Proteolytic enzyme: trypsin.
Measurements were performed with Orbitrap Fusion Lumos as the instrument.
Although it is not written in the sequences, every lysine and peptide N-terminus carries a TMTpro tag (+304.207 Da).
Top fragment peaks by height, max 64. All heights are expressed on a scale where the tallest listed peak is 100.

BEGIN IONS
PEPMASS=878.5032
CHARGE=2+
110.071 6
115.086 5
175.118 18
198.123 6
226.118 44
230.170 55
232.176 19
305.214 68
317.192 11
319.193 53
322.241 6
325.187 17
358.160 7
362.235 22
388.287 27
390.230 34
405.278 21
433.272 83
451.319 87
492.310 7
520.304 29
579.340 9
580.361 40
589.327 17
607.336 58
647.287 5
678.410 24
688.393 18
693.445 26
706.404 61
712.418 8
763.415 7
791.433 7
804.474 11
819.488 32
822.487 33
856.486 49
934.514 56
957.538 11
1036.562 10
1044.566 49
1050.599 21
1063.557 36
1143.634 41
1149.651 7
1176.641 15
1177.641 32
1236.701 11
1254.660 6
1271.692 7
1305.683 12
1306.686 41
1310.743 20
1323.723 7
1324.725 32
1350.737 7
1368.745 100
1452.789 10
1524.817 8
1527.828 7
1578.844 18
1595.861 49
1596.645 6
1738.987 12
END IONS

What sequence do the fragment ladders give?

Since the precursor at m/z 878.5032 has charge 2+, its neutral mass is 1754.992 Da.

Series: y; read from: C-terminus; start: water plus a proton (19.018):
y1 451.319: +432.301 = K(+304.21)
y2 580.361: +129.042 = E
y3 693.445: +113.084 = L/I
y4 822.487: +129.042 = E
y6 1050.599: +228.112 = a gap that fits D + L/I, or E + V, or M + P (order open)
y8 1236.701: +186.102 = a gap that fits S + V (order open)
y9 1323.723: +87.022 = S
Remaining mass between the last y ion and MH+: 432.28 = Q with the terminal +304.21

b fragments, read from the N-terminus, starting with one proton (1.007):
b1 433.272: +432.265 = Q with the terminal +304.21
b2 520.304: +87.032 = S
b3 607.336: +87.032 = S
b4 706.404: +99.068 = V
b5 819.488: +113.084 = L/I
b6 934.514: +115.026 = D
b7 1063.557: +129.043 = E
b8 1176.641: +113.084 = L/I
b9 1305.683: +129.042 = E
Going from the last b ion to the whole peptide (MH+ minus water): 432.31 = K(+304.21)

For the matched peptide, QSSVIDELEK, the calculated mass is 1754.991 Da. The mass differences alone cannot distinguish L from I.

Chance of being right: 99%
Fragment assignments: whole tag at 305.214, internal IDE at 358.160, a1 at 405.278, b1 at 433.272, y1 at 451.319, a2 at 492.310, b2 at 520.304, a3 at 579.340, y2 at 580.361, b3-H2O at 589.327, b3 at 607.336, a4 at 678.410, b4-H2O at 688.393, y3 at 693.445, b4 at 706.404, y4-H2O at 804.474, b5 at 819.488, y4 at 822.487, b6 at 934.514, y6 at 1050.599, b7 at 1063.557, b8 at 1176.641, y8 at 1236.701, b9 at 1305.683, y9 at 1323.723